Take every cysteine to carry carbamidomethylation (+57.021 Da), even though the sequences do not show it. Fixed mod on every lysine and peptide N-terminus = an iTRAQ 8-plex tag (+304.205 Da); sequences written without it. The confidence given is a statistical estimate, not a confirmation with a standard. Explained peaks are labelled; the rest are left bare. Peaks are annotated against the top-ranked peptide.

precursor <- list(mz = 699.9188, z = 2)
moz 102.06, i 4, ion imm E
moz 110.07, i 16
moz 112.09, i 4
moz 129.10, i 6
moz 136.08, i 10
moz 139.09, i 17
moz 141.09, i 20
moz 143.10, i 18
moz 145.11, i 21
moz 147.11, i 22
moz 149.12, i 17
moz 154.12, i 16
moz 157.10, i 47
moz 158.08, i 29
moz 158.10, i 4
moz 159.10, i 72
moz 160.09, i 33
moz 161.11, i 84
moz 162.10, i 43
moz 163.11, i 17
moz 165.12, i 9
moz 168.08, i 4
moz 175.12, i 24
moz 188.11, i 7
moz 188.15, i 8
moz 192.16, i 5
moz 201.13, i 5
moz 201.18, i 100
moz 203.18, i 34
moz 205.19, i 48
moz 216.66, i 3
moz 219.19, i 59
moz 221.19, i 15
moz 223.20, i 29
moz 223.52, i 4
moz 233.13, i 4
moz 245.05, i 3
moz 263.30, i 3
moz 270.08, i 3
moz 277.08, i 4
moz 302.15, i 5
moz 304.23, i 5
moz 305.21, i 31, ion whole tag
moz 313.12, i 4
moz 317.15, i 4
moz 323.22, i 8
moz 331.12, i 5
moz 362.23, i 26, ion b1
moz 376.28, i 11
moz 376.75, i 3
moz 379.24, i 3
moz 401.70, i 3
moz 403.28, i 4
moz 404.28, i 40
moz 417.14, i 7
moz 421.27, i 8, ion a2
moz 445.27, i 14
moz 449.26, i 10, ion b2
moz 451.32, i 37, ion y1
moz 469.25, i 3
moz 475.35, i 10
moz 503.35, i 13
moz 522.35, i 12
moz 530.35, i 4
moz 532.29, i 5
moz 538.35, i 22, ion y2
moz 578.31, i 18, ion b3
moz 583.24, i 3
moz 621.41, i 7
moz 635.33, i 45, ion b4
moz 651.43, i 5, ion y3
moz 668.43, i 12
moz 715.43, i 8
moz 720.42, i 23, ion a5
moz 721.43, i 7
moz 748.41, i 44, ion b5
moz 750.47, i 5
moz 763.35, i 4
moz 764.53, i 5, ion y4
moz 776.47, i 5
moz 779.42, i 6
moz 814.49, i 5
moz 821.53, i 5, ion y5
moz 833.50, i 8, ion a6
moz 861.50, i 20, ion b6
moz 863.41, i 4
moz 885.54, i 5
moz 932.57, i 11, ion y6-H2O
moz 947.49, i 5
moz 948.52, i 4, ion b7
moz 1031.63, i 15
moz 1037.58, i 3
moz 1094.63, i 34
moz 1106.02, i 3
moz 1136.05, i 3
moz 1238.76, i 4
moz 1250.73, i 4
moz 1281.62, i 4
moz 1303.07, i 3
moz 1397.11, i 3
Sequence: GSEGLISK (prob. 99%)
Mods: only the fixed ones
Chemical formula: C47[13C]14H107N15[15N]2O19
Mass error: -7.8 ppm
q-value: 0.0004
From protein: Delta-1-pyrroline-5-carboxylate synthase (P5CS, B7GBH2)
Precursor neutral mass: 1397.823 Da
Residues whose order the peaks leave open: none

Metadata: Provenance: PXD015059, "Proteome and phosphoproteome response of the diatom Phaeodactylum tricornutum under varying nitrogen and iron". The sample originates from Phaeodactylum tricornutum. Sample details: material: cells. The peptides result from digestion with trypsin. The spectra were recorded on LTQ Orbitrap Velos.